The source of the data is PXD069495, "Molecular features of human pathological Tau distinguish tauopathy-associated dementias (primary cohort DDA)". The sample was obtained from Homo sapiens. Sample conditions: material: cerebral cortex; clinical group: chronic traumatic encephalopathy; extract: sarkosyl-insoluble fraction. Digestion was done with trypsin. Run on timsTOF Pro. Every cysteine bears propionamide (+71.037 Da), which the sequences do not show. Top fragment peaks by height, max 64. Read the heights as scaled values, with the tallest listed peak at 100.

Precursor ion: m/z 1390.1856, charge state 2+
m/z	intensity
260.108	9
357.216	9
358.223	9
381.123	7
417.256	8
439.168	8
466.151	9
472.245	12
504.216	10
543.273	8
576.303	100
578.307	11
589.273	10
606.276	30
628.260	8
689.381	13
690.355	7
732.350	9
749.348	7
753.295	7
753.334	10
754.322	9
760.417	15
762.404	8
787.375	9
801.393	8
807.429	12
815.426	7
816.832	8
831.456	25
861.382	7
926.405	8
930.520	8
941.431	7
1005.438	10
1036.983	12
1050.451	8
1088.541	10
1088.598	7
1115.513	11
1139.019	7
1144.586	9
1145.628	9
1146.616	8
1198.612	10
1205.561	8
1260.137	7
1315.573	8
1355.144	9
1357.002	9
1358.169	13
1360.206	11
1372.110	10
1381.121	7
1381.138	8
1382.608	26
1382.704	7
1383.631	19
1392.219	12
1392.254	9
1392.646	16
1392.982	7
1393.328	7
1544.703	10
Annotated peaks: {"y5+": 576.30, "y6+ +I": 689.38, "y7+ +A": 760.42, "y8+ +A": 831.46, "y9+ +V": 930.52, "y11+ +SQ": 1145.63, "b7+": 606.28, "b8+ +M[Oxidation]": 753.30, "y3-H2O+": 357.22, "y4-NH3+": 472.25, "b12-CH4SO+": 1115.51}
Potential peptides:
#1 SSSSGSLM[Oxidation]PSLENLDLSQVAAISNDLK 90%
Modified residues: oxidation on M8 | Formula: C115H195N31O46S | Theoretical neutral mass: 2778.3593 Da | Mass error: -1.0 ppm | Explained intensity: 32% | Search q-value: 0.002 | Source protein: Neurofilament light polypeptide (NEFL, P07196) | Protein positions: 58-84 | Order not fixed by the main ion series: S1-L7, P9-L16, S17-Q18, S23-K27